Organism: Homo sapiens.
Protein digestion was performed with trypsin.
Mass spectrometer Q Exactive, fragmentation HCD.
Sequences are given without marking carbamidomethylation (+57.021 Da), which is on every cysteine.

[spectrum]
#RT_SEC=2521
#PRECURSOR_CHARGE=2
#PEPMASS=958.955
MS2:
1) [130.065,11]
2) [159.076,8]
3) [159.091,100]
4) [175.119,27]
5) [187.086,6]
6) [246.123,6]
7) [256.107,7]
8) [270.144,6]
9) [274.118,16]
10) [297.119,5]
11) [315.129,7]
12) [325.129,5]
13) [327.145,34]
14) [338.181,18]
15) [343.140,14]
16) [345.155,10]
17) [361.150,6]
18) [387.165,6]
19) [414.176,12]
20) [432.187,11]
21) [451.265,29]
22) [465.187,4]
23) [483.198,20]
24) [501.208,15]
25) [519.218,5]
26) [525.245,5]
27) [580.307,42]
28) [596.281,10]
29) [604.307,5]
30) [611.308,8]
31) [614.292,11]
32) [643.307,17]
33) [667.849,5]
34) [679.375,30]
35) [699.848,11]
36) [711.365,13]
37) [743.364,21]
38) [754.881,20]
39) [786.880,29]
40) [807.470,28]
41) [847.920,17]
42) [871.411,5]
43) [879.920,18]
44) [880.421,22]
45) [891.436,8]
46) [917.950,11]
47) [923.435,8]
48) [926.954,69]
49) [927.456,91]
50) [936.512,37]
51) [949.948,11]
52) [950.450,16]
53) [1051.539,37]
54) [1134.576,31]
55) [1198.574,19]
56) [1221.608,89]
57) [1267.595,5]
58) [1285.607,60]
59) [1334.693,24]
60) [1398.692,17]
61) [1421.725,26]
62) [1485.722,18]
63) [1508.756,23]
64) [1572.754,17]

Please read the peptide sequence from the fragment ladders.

The precursor's neutral mass is 1915.895 Da, given m/z 958.955 and charge 2+.

We read the y series from the C-terminus, starting from water plus a proton (19.018):
y1 175.119: +156.101 = R
y2 338.181: +163.062 = Y
y3 451.265: +113.084 = L/I
y4 580.307: +129.042 = E
y5 679.375: +99.068 = V
y6 807.470: +128.095 = K
y7 936.512: +129.042 = E
y8 1051.539: +115.027 = D
y9 1198.574: +147.035 = M(+15.99)
y10 1285.607: +87.033 = S
y11 1398.692: +113.085 = L/I
y12 1485.722: +87.030 = S
y13 1572.754: +87.032 = S
From the last y ion up to MH+: 344.15 = a gap, left open

Stepping through the b ions from the N-terminus, beginning from a proton (1.007):
b2 159.076: +158.069 = a gap, perhaps A + S, or G + T
b3 345.155: +186.079 = W
b4 432.187: +87.032 = S
b5 519.218: +87.031 = S

Partial sequence: [gap 158.069]WSSLSM(+15.99)DEKVELYR. Read L as L or I.

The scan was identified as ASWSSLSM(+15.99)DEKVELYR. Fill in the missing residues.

158.069 = AS (calculated 158.069)
Its calculated mass is 1915.899 Da, and the precursor gives 1915.895.

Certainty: high
What each peak is: 159.076 [b2]; 159.091 [immonium W]; 175.119 [y1]; 246.123 [int(SW-CO)]; 256.107 [int(SW-H2O)]; 274.118 [int(SW)]; 327.145 [b3-H2O]; 338.181 [y2]; 343.140 [int(SWS-H2O)]; 345.155 [b3]; 361.150 [int(SWS)]; 414.176 [b4-H2O]; 432.187 [b4]; 451.265 [y3]; 501.208 [b5-H2O]; 519.218 [b5]; 580.307 [y4]; 611.308 [y10-CH4SO^2]; 614.292 [b6-H2O]; 643.307 [y10^2]; 667.849 [y11-CH4SO^2]; 679.375 [y5]; 699.848 [y11^2]; 711.365 [y12-CH4SO^2]; 743.364 [y12^2]; 754.881 [y13-CH4SO^2]; 786.880 [y13^2]; 807.470 [y6]; 847.920 [y14-CH4SO^2]; 871.411 [y14-NH3^2]; 879.920 [y14^2]; 880.421 [y14^2 M+1]; 891.436 [y15-CH4SO^2]; 923.435 [y15^2]; 926.954 [parent-CH4SO^2]; 927.456 [parent-CH4SO^2 M+1]; 936.512 [y7]; 949.948 [parent-H2O^2]; 950.450 [parent-NH3^2]; 1051.539 [y8]; 1134.576 [y9-CH4SO]; 1198.574 [y9]; 1221.608 [y10-CH4SO]; 1267.595 [y10-H2O]; 1285.607 [y10]; 1334.693 [y11-CH4SO]; 1398.692 [y11]; 1421.725 [y12-CH4SO]; 1485.722 [y12]; 1508.756 [y13-CH4SO]; 1572.754 [y13]